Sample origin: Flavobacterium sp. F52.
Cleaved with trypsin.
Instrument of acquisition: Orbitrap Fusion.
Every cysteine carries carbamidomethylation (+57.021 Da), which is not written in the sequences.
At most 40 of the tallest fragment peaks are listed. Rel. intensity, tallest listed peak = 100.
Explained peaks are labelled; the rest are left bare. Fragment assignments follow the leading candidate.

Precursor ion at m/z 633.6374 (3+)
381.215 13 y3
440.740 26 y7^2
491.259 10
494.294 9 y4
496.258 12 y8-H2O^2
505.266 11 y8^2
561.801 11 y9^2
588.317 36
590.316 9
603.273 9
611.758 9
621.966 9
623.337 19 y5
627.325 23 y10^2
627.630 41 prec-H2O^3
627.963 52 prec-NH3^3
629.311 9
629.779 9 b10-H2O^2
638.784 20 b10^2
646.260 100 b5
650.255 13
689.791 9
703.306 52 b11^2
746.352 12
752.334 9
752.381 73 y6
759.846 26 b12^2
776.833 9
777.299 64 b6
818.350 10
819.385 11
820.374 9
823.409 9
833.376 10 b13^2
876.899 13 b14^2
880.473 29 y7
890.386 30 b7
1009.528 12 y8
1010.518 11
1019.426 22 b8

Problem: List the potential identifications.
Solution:
- MRENDMLEKEEIFSK, almost certain, 99%

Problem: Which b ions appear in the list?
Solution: b5, b6, b7, b8, b10, b11, b12, b13 and b14.